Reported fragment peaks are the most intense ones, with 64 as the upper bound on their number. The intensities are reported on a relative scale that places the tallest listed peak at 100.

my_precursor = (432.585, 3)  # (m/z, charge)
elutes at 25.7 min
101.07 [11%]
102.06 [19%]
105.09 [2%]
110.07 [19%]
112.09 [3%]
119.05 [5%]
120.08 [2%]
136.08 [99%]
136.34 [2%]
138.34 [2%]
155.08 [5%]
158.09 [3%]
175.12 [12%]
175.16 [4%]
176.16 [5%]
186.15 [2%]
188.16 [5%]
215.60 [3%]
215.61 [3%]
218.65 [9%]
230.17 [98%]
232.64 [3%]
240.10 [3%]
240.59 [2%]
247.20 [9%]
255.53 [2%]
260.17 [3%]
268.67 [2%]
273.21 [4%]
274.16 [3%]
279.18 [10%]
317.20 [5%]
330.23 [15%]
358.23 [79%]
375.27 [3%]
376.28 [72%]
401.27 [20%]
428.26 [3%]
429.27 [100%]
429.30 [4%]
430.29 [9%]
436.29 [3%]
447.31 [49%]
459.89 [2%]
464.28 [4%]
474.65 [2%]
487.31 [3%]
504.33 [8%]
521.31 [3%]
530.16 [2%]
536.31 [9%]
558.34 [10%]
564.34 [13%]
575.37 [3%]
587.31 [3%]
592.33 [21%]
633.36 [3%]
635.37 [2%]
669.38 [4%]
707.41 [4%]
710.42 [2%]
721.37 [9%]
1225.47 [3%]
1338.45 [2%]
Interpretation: [TMT6plex]-QAYEQAK[TMT6plex]
Probability: 0.99
Molecular formula: C52[13C]8H96N12[15N]2O17
Matched intensity: 76%
Bond coverage: 6 of 6
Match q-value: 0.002
Protein match: Nebulin (Neb, Q61953)
Protein positions: 308-314
Species: Mus musculus
Peak assignments:
  101.07 immonium Q
  102.06 immonium E
  136.08 immonium Y
  230.17 tag ion
  330.23 a1
  358.23 b1
  376.28 y1
  401.27 a2
  429.27 b2
  429.30 y2-H2O
  430.29 y2-NH3
  447.31 y2
  558.34 y3-NH3
  564.34 a3
  575.37 y3
  592.33 b3
  721.37 b4

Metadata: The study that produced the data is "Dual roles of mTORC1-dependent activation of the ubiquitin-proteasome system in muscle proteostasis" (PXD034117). The sample material stems from Mus musculus. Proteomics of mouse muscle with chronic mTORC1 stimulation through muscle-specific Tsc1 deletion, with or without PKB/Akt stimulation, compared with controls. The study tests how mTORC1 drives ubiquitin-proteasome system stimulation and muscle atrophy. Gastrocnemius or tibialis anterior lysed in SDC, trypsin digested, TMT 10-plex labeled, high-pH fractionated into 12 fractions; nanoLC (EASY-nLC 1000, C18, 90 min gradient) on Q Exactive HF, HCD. Sample conditions: material: skeletal muscle. Proteins were subjected to digestion with trypsin. Spectra from Q Exactive HF.